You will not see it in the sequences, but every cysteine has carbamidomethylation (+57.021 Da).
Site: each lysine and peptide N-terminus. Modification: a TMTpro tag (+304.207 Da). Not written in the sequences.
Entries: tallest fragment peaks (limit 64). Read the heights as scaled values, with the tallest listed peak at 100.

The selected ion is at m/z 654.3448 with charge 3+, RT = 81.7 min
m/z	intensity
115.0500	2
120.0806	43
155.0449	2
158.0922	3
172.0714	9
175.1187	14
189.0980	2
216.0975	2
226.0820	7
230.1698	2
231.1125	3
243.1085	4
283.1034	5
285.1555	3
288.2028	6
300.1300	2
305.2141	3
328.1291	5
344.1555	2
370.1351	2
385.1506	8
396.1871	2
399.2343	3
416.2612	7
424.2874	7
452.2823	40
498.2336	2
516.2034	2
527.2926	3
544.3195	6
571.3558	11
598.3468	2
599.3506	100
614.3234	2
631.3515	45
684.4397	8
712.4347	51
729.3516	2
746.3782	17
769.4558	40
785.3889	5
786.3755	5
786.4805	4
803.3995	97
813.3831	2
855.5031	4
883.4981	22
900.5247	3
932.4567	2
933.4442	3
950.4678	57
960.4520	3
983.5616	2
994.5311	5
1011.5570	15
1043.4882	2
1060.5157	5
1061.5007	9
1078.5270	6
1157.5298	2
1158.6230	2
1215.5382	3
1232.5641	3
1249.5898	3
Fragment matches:
599.3506,b2
803.3995,y7
950.4678,y8
712.4347,b3
631.3515,y5
120.0806,F immonium
769.4558,b4
452.2823,b1
883.4981,b5
746.3782,y6
1011.5570,b6
175.1187,y1
571.3558,a2
172.0714,internal GN
1061.5007,y9-NH3
684.4397,a3
424.2874,a1
416.2612,y3
544.3195,y4
1078.5270,y9
288.2028,y2
785.3889,y7-H2O
786.3755,y7-NH3
994.5311,b6-NH3
1060.5157,y9-H2O
855.5031,a5
243.1085,internal NQ
933.4442,y8-NH3
305.2141,cleaved tag
1249.5898,y11
158.0922,y1-NH3
285.1555,internal LGN
527.2926,y4-NH3
399.2343,y3-NH3
1232.5641,y11-NH3
614.3234,y5-NH3
216.0975,internal SQ
983.5616,a6
344.1555,internal SQQ
300.1300,internal GNQ
729.3516,y6-NH3
1158.6230,b7
932.4567,y8-H2O
Leading candidate: FFLGNQFGDSQQLR 99%
Mods: only the fixed ones; Calculated monoisotopic mass: 1960.0128 Da; Cleavages seen: 13 of 13; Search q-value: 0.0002; Precursor neutral mass: 1960.013 Da; Residues the ladder does not order: none

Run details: Species sampled: Rattus norvegicus. The sample was digested using trypsin. Run on Q Exactive HF.